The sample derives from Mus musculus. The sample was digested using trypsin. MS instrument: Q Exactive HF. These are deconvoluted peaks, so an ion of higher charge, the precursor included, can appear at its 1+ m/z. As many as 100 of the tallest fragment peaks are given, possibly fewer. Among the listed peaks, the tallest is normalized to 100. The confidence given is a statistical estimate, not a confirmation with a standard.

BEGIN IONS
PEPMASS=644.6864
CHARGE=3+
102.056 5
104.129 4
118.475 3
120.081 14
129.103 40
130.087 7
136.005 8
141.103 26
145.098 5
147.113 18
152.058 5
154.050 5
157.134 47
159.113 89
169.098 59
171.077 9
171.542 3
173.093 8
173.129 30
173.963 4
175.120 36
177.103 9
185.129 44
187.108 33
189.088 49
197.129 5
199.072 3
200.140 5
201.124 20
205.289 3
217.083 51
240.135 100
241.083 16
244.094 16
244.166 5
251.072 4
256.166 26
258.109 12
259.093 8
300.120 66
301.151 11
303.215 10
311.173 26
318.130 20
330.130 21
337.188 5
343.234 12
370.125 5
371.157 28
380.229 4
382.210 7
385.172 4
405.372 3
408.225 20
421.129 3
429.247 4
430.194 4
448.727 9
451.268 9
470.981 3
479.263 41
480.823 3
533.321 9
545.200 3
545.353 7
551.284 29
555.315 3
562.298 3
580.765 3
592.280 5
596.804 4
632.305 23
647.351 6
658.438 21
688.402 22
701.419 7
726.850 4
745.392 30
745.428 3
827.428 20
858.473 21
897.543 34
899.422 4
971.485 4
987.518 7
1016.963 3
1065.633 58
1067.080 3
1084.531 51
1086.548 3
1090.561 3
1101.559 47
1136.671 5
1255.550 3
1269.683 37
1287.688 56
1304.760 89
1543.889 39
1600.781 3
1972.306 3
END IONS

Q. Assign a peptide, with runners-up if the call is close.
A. SETAPAAPAAPAPVEKTPVK, probability 0.99

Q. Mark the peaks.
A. 240.14 is APA internal; 1304.76 is y13; 300.12 is b3-H2O; 1065.63 is y10; 217.08 is b2; 189.09 is a2; 479.26 is PAAPAA internal; 129.10 is y1-H2O; 1543.89 is y16; 897.54 is y8; 371.16 is b4-H2O; 311.17 is APAA internal; 688.40 is y14++; 318.13 is b3; 408.23 is PAAPA internal; 147.11 is y1; 343.23 is y3; 533.32 is y10++; 701.42 is y6; 130.09 is y1-NH3; 337.19 is PAAP internal; 102.06 is E immonium; 1136.67 is y11; 555.32 is PVEKT internal; 199.07 is b2-H2O

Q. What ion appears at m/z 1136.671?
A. It is y11 at m/z 1136.671: the last 11 residues (APAPVEKTPVK), charge 1+.

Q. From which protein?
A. Histone H1.3 (H1-3, P43277), residues 2 to 21.